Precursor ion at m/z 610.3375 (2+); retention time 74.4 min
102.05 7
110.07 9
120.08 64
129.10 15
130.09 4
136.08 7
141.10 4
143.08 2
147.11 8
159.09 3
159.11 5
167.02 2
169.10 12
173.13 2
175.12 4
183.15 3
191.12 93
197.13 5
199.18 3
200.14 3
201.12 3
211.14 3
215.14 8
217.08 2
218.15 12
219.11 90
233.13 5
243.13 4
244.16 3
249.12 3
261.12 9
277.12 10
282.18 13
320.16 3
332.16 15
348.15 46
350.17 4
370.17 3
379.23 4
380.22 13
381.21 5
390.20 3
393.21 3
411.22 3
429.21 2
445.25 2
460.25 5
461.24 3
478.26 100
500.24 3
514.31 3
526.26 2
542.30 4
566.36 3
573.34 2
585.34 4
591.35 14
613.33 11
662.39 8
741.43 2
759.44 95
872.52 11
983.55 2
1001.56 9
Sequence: AFELPALPYAK [high]
Modifications: none | Chemical formula: C60H90N12O15 | Monoisotopic mass: 1218.6649 Da | Precursor mass error: -3.6 ppm | Bonds covered: 9 of 10 | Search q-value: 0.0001 | Organism: Vibrio cholerae | Order not shown by the fragments: A1-F2
Ion assignments: 102.05 (imm E), 120.08 (imm F), 129.10 (y1-H2O), 130.09 (y1-NH3), 136.08 (imm Y), 141.10 (int. PA-CO), 147.11 (y1), 169.10 (int. PA), 183.15 (int. LP-CO), 191.12 (a2), 200.14 (y2-H2O), 201.12 (y2-NH3), 211.14 (int. LP), 215.14 (int. EL-CO), 218.15 (y2), 219.11 (b2), 233.13 (int. PY-CO), 243.13 (int. EL), 249.12 (int. FE-CO), 261.12 (int. PY), 277.12 (int. FE), 282.18 (int. LPA), 320.16 (a3), 332.16 (int. PYA), 348.15 (b3), 379.23 (int. PALP), 380.22 (y7++), 381.21 (y3), 390.20 (int. FEL), 411.22 (int. ELPA), 460.25 (y4-H2O), 461.24 (b4), 478.26 (y4), 542.30 (int. PALPY), 591.35 (y5), 613.33 (int. PALPYA), 662.39 (y6), 759.44 (y7), 872.52 (y8), 983.55 (y9-H2O), 1001.56 (y9)

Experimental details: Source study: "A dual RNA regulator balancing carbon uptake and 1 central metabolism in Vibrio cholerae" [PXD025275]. This sample is of Vibrio cholerae O1 biovar El Tor str. N16961 origin. Experimental condition: material: cell lysate immunoprecipitate; genotype: wild type with SPA-tagged vcdP over-expression plasmid; treatment: anti-FLAG pull-down; medium: LB; time: mid-log phase. enzyme=trypsin. Fragment spectra were generated by HCD and measured on Q Exactive Plus.